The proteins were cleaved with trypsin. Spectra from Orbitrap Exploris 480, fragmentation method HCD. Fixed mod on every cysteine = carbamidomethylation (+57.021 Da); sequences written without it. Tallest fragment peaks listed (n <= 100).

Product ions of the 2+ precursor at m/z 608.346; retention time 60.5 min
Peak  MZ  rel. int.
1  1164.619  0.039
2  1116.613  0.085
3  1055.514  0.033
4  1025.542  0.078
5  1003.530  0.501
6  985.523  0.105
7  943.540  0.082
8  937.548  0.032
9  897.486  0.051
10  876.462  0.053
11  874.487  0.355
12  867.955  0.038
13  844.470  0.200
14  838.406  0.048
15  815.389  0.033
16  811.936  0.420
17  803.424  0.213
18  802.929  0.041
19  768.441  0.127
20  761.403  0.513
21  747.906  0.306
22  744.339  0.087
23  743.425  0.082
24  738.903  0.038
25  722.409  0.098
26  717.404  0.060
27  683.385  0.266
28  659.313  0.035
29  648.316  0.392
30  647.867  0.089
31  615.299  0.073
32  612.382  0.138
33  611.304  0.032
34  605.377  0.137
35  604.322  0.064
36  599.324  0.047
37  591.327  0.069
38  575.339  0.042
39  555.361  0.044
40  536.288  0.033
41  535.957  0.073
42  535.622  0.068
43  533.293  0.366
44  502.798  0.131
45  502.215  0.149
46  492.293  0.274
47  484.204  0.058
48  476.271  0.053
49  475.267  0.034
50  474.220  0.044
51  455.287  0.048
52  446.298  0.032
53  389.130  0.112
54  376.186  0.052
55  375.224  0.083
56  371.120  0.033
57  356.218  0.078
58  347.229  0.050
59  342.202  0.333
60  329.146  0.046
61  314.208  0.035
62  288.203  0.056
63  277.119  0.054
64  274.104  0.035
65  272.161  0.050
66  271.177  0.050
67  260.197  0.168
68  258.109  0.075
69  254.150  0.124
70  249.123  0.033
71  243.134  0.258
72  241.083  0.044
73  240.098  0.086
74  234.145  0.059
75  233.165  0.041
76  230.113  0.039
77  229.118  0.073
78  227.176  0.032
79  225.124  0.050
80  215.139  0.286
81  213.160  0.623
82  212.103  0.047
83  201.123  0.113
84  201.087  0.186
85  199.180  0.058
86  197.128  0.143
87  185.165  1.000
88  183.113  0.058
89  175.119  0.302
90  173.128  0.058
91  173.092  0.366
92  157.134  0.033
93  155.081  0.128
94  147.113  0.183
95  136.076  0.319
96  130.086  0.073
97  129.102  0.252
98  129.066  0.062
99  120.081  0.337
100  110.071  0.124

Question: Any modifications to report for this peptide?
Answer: No, nothing to report.

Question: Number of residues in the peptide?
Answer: Residues: 11.

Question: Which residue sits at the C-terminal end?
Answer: It is lysine (K).

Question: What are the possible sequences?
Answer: VLEIIDGTDIK - 99%

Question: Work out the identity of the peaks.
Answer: 129.102 y1-H2O+ | 130.086 y1-NH3+ | 147.113 y1+ | 185.165 a2+ | 213.160 b2+ | 260.197 y2+ | 274.104 int DGT | 314.208 a3+ | 342.202 b3+ | 356.218 int LEI | 375.224 y3+ | 389.130 int DGTD | 455.287 b4+ | 476.271 y4+ | 533.293 y5+ | 648.316 y6+ | 722.409 b7-H2O+ | 761.403 y7+ | 874.487 y8+ | 985.523 y9-H2O+ | 1003.530 y9+ | 1116.613 y10+